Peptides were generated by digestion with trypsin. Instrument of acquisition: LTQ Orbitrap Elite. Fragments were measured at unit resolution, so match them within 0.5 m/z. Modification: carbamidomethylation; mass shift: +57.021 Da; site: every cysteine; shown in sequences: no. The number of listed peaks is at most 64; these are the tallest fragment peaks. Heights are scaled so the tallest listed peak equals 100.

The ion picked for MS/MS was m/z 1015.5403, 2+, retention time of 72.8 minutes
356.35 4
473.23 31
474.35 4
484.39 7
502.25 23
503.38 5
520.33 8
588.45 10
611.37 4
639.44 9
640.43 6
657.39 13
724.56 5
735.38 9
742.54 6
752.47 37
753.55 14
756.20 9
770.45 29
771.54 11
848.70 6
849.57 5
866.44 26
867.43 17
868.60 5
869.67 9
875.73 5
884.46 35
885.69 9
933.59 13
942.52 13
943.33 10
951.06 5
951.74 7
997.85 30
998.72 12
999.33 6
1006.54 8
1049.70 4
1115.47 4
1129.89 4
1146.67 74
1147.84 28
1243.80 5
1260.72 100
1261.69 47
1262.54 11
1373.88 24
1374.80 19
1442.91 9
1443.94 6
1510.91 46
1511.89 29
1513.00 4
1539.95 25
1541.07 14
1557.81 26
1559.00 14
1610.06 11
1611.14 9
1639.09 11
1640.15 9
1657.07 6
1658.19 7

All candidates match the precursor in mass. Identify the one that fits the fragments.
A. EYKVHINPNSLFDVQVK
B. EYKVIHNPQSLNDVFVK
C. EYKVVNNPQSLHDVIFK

Answer: A

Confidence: secure
Fragment matches: 356.35: y3-H2O, 473.23: y4, 474.35: y4 iso1, 502.25: b4-H2O, 520.33: b4, 588.45: y5, 639.44: b5-H2O, 657.39: b5, 735.38: y6, 742.54: a6, 752.47: b6-H2O, 753.55: b6-H2O iso1, 756.20: y13 2+, 770.45: b6, 771.54: b6 iso1, 848.70: y7, 866.44: b7-H2O, 869.67: y15 2+, 884.46: b7, 951.06: y16 2+, 1006.54: parent-H2O 2+, 1049.70: y9, 1146.67: y10, 1147.84: y10 iso1, 1243.80: y11-NH3, 1260.72: y11, 1261.69: y11 iso1, 1373.88: y12, 1374.80: y12 iso1, 1442.91: b12, 1443.94: b12 iso1, 1510.91: y13, 1511.89: y13 iso1, 1557.81: b13, 1559.00: b13 iso1, 1610.06: y14, 1611.14: y14 iso1, 1657.07: b14, 1658.19: b14 iso1